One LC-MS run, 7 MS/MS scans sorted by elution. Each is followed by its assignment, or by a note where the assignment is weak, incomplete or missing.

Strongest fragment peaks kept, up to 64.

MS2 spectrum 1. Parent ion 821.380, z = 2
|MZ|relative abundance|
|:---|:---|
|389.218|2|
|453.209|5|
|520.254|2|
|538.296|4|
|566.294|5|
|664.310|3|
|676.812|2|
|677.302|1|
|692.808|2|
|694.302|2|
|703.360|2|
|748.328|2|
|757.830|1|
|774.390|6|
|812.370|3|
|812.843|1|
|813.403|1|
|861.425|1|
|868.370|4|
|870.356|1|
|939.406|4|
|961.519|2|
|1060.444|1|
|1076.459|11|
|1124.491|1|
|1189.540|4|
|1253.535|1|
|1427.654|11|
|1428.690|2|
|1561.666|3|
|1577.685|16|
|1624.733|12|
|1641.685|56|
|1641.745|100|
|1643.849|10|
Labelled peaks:
389.218	y3 +NQK
520.254	y4 +M
694.302	y5 +C[Propionamide]
868.370	y7 +SS
939.406	y8 +A
1076.459	y9 +H
1189.540	y10 +I
1427.654	y12 +TH
453.209	b4
566.294	b5 +I
703.360	b6 +H
774.390	b7 +A
861.425	b8 +S
1253.535	b11 +SC[Propionamide]M
748.328	b13++ +NQ
538.296	a5
812.370	p-H2O++
1641.745	p
What it could be:
* VDTHIHASSC[Propionamide]MNQK (firm, 99%)
Formula: C66H108N22O23S2
Bonds covered: 10 of 13
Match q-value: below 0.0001

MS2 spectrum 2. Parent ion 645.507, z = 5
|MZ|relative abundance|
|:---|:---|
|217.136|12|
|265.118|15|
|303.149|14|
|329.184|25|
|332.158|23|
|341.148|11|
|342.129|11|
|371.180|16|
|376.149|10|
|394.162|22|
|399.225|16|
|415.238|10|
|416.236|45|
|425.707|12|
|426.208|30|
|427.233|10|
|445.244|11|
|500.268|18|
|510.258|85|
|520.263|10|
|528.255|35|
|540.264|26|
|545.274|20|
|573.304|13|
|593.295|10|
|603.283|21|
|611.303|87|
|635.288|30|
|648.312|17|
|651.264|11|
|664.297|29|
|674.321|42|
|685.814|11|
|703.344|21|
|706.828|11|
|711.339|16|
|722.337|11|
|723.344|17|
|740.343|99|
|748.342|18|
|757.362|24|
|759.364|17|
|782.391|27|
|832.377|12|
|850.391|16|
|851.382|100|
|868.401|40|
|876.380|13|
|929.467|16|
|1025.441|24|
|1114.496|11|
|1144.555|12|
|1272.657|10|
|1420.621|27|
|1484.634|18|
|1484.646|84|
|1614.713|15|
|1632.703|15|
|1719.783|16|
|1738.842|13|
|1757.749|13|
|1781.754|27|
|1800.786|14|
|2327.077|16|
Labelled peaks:
510.258	y4
611.303	y5 +T
740.343	y6 +E
868.401	y7 +Q
303.149	b2 +C[Propionamide]K
416.236	b3 +L
545.274	b4 +E
674.321	b5 +E
1025.441	b8 +M[Oxidation]GF
1484.634	b12
748.342	b19+++
329.184	y3-H2O
593.295	y5-H2O
722.337	y6-H2O
850.391	y7-H2O
851.382	y7-NH3
425.707	y7-H2O++
648.312	y11-NH3++
528.255	b4-NH3
265.118	int TY
332.158	int PFS
376.149	int ETY-H2O
394.162	int ETY
445.244	int PFSL
500.268	int KLEE
573.304	int PFSLQ
What it could be:
* C[Propionamide]KLEEM[Oxidation]GFKDTDPDSKPFSLQETYEAK (good, 90%)
Formula: C140H215N33O50S2
Bonds covered: 11 of 26
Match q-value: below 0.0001

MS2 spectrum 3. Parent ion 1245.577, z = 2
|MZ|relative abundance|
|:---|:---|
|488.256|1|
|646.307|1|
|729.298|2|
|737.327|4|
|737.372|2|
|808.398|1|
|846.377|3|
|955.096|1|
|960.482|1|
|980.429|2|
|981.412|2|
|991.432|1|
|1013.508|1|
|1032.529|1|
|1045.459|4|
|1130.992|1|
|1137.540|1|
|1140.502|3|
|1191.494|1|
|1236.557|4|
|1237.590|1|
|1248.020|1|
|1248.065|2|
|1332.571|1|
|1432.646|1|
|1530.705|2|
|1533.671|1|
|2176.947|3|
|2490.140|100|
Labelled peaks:
737.327	y6
980.429	y8 +GW
1045.459	y17++
2176.947	y18 +S
846.377	b7
1130.992	y19-NH3++
1236.557	p-H2O++
2490.140	p
What it could be:
* LVTSPC[Propionamide]C[Propionamide]IVTSTYGWTANM[Oxidation]ER (good, 90%)
Formula: C106H168N28O35S3
Bonds covered: 5 of 20
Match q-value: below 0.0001

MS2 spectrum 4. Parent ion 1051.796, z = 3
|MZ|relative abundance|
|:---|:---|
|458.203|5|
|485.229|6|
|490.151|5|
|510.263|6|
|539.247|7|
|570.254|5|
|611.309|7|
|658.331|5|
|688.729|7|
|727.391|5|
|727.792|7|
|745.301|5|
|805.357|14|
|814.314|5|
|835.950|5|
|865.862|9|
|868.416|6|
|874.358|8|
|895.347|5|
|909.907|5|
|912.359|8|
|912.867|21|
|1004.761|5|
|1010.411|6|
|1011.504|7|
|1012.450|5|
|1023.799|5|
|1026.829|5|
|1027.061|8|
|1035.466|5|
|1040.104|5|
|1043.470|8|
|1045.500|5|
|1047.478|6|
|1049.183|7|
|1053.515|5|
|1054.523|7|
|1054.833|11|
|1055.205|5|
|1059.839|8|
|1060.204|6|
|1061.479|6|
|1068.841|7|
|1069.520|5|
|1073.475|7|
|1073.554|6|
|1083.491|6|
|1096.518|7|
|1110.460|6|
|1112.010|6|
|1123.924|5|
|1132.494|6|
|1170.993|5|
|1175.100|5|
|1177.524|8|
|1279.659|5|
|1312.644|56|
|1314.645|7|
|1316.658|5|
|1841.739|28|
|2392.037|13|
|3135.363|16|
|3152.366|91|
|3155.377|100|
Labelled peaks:
510.263	y4
611.309	y5 +T
868.416	y7 +QE
1312.644	y11
805.357	b6
727.792	b12++
1841.739	b16
912.359	b16-H2O++
912.867	b16-NH3++
What it could be:
* C[Propionamide]KLEEMGFQDSDGDSQPFSLQETYEAK (tentative, 60%)

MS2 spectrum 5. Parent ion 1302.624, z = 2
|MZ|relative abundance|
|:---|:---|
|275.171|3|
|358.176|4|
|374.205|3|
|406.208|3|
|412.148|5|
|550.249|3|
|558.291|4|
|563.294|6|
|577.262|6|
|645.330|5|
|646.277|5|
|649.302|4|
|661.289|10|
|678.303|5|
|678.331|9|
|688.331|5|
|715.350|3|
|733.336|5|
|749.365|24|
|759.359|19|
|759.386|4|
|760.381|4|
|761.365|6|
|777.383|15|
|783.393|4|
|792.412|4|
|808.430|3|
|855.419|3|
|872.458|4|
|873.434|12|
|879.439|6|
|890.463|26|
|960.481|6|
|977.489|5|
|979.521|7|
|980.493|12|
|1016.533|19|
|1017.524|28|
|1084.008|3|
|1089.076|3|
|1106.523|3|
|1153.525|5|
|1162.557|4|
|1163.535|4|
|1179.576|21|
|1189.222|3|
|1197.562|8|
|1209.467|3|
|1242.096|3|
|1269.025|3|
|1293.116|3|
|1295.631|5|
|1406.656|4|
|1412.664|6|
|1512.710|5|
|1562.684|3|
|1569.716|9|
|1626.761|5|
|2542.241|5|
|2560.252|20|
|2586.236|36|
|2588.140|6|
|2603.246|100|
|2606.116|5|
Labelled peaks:
275.171	y2 +QK
406.208	y3 +M
577.262	b5
678.303	b6 +T
777.383	b7 +V
890.463	b8 +L
977.489	b9 +S
1179.576	y22-H2O++
661.289	b6-NH3
759.359	b7-H2O
872.458	b8-H2O
873.434	b8-NH3
960.481	b9-NH3
What it could be:
* DLYANTVLSGGSTM[Oxidation]YPGIADRMQK (good, 85%)
* DLYANTVLSGGSTMYPGIADRM[Oxidation]QK (speculative, 5%)
Formula: C111H178N30O38S2
Bonds covered: 7 of 23

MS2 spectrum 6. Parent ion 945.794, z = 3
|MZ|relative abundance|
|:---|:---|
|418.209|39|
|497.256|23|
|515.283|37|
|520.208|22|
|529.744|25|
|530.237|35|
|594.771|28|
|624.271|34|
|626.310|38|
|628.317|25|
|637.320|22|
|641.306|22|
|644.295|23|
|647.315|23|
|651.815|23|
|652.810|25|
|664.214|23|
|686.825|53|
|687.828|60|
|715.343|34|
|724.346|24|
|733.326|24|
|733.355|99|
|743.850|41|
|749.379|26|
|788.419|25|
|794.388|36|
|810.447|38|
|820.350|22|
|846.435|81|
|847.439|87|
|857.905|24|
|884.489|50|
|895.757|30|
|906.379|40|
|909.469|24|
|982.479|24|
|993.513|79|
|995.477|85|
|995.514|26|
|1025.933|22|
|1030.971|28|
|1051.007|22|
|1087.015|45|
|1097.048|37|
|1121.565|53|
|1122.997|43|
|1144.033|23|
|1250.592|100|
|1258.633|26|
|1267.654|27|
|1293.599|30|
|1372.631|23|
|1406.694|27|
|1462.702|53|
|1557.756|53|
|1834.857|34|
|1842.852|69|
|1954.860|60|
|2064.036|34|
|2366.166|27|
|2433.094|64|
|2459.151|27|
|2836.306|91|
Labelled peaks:
418.209	y3 +C[Propionamide]PK
733.355	y6 +SDI
846.435	y7 +I
993.513	y8 +F
497.256	y8++
1121.565	y9 +Q
1250.592	y10 +E
1406.694	y12 +GV
594.771	b10++
1372.631	b12 +LA
686.825	b12++
715.343	b13++ +G
743.850	b14++ +G
857.905	b16++ +VE
1842.852	b17 +Q
995.477	b18++ +F
628.317	y5-H2O
1087.015	b20-NH3++
1144.033	b21-H2O++
847.439	y7 isotope
What it could be:
* AIHYALNC[Propionamide]C[Propionamide]GLAGGVEQFISDIC[Propionamide]PK (good, 90%)
Formula: C124H195N33O37S3
Bonds covered: 10 of 24
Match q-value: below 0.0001

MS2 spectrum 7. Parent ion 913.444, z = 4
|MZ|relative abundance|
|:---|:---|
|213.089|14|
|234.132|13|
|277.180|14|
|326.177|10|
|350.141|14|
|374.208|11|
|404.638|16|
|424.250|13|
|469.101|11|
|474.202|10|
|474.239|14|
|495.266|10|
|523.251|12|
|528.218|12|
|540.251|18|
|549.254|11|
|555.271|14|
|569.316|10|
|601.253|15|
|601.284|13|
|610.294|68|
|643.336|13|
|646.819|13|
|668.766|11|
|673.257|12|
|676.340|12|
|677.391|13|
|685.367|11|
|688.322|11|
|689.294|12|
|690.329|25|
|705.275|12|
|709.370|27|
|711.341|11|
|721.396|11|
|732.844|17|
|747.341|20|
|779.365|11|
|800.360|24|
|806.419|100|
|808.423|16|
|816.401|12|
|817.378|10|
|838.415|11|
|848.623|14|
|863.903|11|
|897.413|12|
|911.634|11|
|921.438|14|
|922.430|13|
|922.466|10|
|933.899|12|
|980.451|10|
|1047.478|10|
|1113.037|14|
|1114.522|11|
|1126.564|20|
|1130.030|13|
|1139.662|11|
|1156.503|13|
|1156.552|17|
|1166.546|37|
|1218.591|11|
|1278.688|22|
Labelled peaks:
610.294	y5
709.370	y6 +V
806.419	y7 +P
921.438	y8 +D
817.378	b6
980.451	b7 +Y
523.251	int PYYV
800.360	int PYYVYN
What it could be:
* FFPYYVYNIIGGLDEEGKGAVYSFDPVGSYQR (tentative, 60%)

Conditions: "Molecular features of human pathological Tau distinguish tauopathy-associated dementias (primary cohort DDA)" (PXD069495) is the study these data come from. Sample from Homo sapiens. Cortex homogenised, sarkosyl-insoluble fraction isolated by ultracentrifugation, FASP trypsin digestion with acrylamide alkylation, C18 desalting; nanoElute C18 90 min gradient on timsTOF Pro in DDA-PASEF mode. Recorded for this sample: material: cerebral cortex; clinical group: Alzheimer disease; extract: sarkosyl-insoluble fraction. The enzyme used for digestion was trypsin. The peptides were measured on timsTOF Pro.